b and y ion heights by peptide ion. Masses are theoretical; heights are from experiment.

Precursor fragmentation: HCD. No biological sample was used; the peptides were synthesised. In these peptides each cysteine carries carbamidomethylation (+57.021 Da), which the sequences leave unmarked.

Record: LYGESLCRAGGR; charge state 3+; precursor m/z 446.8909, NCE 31
175.119[4.38] "y1"
277.155[2.29] "b2"
289.162[1.46] "y3"
338.669[1.33] "y6++"
360.199[3.76] "y4"
395.211[2.31] "y7++"
438.727[16.56] "y8++"
503.248[3.00] "y9++"
531.759[100.00] "y10++"
613.291[55.22] "y11++"

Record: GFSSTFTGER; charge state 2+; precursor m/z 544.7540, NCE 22
175.119[4.70] "y1"
205.097[70.02] "b2"
292.129[32.67] "b3"
304.162[2.47] "y2"
355.677[3.25] "y6++"
361.183[15.93] "y3"
379.161[3.73] "b4"
399.193[1.66] "y7++"
442.709[23.00] "y8++"
462.231[30.27] "y4"
480.209[6.73] "b5"
516.243[4.12] "y9++"
609.299[61.43] "y5"
627.277[2.96] "b6"
710.347[43.48] "y6"
728.325[2.50] "b7"
785.346[0.36] "b8"
797.379[45.53] "y7"
884.411[100.00] "y8"
914.389[0.76] "b9"

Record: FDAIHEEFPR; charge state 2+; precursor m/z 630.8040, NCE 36
175.119[11.28] "y1"
263.103[97.22] "b2"
272.172[18.98] "y2"
334.140[59.96] "b3"
407.696[100.00] "y6++"
419.240[31.27] "y3"
447.224[1.27] "b4"
464.238[7.69] "y7++"
499.756[7.22] "y8++"
548.283[41.16] "y4"
557.270[8.22] "y9++"
584.283[4.52] "b5"
677.325[73.29] "y5"
713.325[2.93] "b6"
814.384[94.34] "y6"
842.368[3.70] "b7"
927.468[12.27] "y7"
989.436[0.77] "b8"
998.505[12.19] "y8"
1113.532[5.99] "y9"

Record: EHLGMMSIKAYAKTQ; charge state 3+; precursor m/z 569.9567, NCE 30
147.076[65.19] "y1"
248.124[45.73] "y2"
267.109[100.00] "b2"
305.663[2.39] "y5++"
376.219[18.24] "y3"
380.193[40.45] "b3"
405.229[32.59] "y7++"
437.214[4.57] "b4"
447.256[25.88] "y4"
461.771[4.58] "y8++"
505.287[7.05] "y9++"
549.775[7.17] "b10++"
568.255[9.25] "b5"
570.808[27.29] "y10++"
610.320[40.45] "y5"
636.328[10.99] "y11++"
664.839[92.29] "y12++"
666.826[5.03] "b12++"
681.357[65.19] "y6"
721.381[94.63] "y13++"
730.873[4.54] "b13++"
781.397[7.08] "b14++"
786.327[17.97] "b7"
809.452[32.67] "y7"
899.411[8.11] "b8"
922.536[5.75] "y8"
1009.568[7.38] "y9"

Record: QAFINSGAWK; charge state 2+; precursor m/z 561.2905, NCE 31
147.113[25.90] "y1"
200.103[23.11] "b2"
333.192[24.49] "y2"
347.171[16.71] "b3"
388.208[3.36] "y7++"
404.229[7.32] "y3"
461.251[12.56] "y4"
461.743[3.85] "y8++"
497.261[2.66] "y9++"
548.283[30.27] "y5"
662.326[100.00] "y6"
775.410[41.46] "y7"
922.478[49.56] "y8"
993.515[10.04] "y9"

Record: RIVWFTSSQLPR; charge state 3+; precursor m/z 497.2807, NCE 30
175.119[14.94] "y1"
257.161[1.40] "y4++"
270.192[5.97] "b2"
272.172[36.84] "y2"
278.174[6.65] "b4++"
300.677[5.99] "y5++"
344.193[2.10] "y6++"
351.708[1.61] "b5++"
369.261[40.01] "b3"
385.256[38.77] "y3"
394.717[4.08] "y7++"
402.232[12.59] "b6++"
489.264[2.09] "b8++"
513.314[49.54] "y4"
555.340[89.26] "b4"
600.346[100.00] "y5"
687.378[88.96] "y6"
702.409[85.45] "b5"
788.426[46.22] "y7"
803.456[13.75] "b6"
890.488[6.92] "b7"
935.495[4.47] "y8"
977.520[3.83] "b8"
1105.579[2.19] "b9"

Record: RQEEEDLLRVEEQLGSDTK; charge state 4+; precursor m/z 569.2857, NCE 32
147.113[10.74] "y1"
225.613[0.83] "y4++"
248.160[35.77] "y2"
254.124[1.22] "y5++"
272.130[1.24] "b4++"
285.167[7.62] "b2"
310.666[2.72] "y6++"
336.651[1.62] "b5++"
363.187[5.44] "y3"
394.164[2.02] "b6++"
414.210[14.07] "b3"
450.219[8.94] "y4"
450.707[0.93] "b7++"
507.241[100.00] "y5"
507.249[100.00] "b8++"
543.252[21.84] "b4"
585.299[8.31] "b9++"
589.967[0.87] "b14+++"
620.325[38.01] "y6"
631.323[5.18] "y11++"
634.833[4.95] "b10++"
672.295[8.93] "b5"
687.865[14.99] "y12++"
699.355[33.50] "b11++"
744.407[8.25] "y13++"
748.384[3.34] "y7"
763.876[80.62] "b12++"
787.322[35.77] "b6"
801.920[7.83] "y14++"
827.905[98.44] "b13++"
866.442[2.93] "y15++"
884.447[1.74] "b14++"
900.406[5.31] "b7"
1013.490[1.12] "b8"

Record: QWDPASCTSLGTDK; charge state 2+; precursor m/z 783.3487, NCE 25
147.113[3.95] "y1"
262.140[3.20] "y2"
315.145[20.86] "b2"
420.209[12.48] "y4"
430.172[19.54] "b3"
533.293[2.16] "y5"
568.766[98.68] "y11++"
620.325[10.25] "y6"
626.280[19.79] "y12++"
721.373[10.12] "y7"
881.403[20.24] "y8"
968.435[41.67] "y9"
1039.472[12.77] "y10"
1136.525[100.00] "y11"
1251.552[47.83] "y12"
1437.631[2.73] "y13"